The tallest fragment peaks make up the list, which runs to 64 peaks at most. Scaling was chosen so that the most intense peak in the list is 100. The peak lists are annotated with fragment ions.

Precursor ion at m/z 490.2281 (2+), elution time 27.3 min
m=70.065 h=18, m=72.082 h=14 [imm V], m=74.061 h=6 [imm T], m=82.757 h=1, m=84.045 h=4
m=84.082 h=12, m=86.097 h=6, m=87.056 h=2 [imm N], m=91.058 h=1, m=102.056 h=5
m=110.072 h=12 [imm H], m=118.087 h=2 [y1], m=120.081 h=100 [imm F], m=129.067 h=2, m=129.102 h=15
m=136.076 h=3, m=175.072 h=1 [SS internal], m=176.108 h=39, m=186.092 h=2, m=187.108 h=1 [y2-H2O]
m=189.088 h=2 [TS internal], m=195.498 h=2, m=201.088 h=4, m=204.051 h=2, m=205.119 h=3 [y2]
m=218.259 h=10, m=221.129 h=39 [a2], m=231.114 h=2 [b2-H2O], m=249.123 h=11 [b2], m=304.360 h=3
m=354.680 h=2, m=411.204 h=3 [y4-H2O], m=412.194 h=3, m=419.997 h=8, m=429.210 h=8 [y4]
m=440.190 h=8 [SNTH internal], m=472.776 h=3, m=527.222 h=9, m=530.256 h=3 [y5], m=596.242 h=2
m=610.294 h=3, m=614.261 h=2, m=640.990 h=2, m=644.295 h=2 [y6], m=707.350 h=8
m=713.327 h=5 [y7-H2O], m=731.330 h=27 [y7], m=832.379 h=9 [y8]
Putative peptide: FTSNTHSSV (prob. 99%)
Mods: none
Chemical formula: C41H62N12O16
Calculated mass: 978.4407 Da
Precursor error: +1.0 ppm
Share of listed intensity explained: 61%
Cleavages seen: 7 of 8
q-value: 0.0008
Order not fixed by the main ion series: H6-S7

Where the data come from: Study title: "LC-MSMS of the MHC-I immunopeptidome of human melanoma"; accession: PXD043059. Biological source: Homo sapiens. Sample conditions: extract: MHC class I immunoprecipitated peptides. The spectra come from peptides that were not subjected to protease digestion. Spectra from orbitrap.